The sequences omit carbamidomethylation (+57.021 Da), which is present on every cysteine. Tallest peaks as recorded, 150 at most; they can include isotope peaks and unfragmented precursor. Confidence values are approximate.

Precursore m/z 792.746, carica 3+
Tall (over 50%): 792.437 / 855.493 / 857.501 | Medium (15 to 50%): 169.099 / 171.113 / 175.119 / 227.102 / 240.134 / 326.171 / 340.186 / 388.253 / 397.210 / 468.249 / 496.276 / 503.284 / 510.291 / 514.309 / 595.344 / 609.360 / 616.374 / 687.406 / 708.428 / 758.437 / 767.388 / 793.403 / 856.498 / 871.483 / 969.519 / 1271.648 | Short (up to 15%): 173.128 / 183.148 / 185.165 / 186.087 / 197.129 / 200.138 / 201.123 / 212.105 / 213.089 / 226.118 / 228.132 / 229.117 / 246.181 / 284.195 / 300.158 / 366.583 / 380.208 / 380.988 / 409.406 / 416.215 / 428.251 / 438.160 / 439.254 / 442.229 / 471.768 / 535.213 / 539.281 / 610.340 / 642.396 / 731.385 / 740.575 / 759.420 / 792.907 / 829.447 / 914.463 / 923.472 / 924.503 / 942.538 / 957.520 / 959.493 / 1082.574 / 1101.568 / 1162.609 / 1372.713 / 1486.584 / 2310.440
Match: LPEVAVVYAYGNMNPAAIDAAVK
Confidence: 99%
Theoretical neutral mass: 2375.2195 Da
Share of listed intensity explained: 47%
Bonds covered: 17 of 22
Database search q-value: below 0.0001
Protein's organism: Cupriavidus metallidurans
Order not fixed by the main ion series: L1-E3, N12-M13, V22-K23
Assignments: 183.148 (a2); 240.134 (internal PAA); 246.181 (y2); 326.171 (internal PEV); 340.186 (b3); 388.253 (y4); 397.210 (internal PEVA); 428.251 (y9++); 439.254 (b4); 496.276 (internal PEVAV); 503.284 (y5); 510.291 (b5); 539.281 (internal PAAIDA); 595.344 (internal PEVAVV); 609.360 (b6); 616.374 (y6); 687.406 (y7); 708.428 (b7); 758.437 (y8); 855.493 (y9); 856.498 (y9 isotope); 871.483 (b8); 924.503 (b9-H2O); 942.538 (b9); 969.519 (y10); 1082.574 (y11-H2O); 1162.609 (b11); 1271.648 (y13)

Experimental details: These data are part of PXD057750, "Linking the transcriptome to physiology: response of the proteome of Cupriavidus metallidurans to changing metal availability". The biological material was derived from Cupriavidus metallidurans CH34. The sample: medium: Tris-buffered mineral salt medium with sodium gluconate. Proteins were cut into peptides with trypsin. How were the spectra acquired? On Orbitrap Exploris 480, using HCD.